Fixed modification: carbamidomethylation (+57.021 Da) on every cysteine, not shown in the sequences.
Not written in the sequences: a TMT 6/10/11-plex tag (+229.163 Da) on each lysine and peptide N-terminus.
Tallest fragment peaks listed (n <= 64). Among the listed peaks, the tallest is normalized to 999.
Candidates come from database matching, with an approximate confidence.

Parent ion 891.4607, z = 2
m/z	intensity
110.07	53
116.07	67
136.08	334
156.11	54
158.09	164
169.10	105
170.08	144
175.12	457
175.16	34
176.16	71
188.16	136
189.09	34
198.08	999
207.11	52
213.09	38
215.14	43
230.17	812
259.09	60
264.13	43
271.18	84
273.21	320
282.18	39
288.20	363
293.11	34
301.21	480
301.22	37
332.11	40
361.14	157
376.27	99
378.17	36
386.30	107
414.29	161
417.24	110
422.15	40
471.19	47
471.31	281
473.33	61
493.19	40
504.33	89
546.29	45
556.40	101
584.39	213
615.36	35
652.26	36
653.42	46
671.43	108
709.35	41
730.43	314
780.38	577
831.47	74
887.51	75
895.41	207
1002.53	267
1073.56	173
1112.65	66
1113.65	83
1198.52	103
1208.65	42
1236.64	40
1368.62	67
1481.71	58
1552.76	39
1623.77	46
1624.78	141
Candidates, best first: {"ALGLSTDDAYEELR": "near certain, 99%"}
Modifications: only the fixed ones
Chemical formula: C74[13C]4H125N18[15N]O28
Calculated mass: 1780.9046 Da
Precursor error: +1.3 ppm
Cleavages seen: 12 of 13
Protein match: Protein TASOR (TASOR, Q9UK61)
Stretches of unproven order: T6-D7
Assignments:
  175.12 y1
  288.20 y2
  417.24 y3
  546.29 y4
  709.35 y5
  780.38 y6
  895.41 y7
  1198.52 y10
  1368.62 y12
  1481.71 y13
  301.21 b1
  414.29 b2
  471.31 b3
  584.39 b4
  671.43 b5
  887.51 b7
  1002.53 b8
  1073.56 b9
  1236.64 b10
  158.09 y1-NH3
  271.18 y2-NH3
  653.42 b5-H2O
  273.21 a1
  386.30 a2
  556.40 a4
  189.09 ST internal
  259.09 EE internal
  293.11 YE internal
  332.11 TDD internal
  422.15 YEE internal
  493.19 AYEE internal
  136.08 Imm-Y
  230.17 whole tag

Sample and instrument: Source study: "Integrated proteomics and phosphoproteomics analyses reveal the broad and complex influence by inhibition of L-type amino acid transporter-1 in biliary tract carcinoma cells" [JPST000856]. Organism(s): Homo sapiens. Proteolysis: trypsin. Instrument: Q Exactive.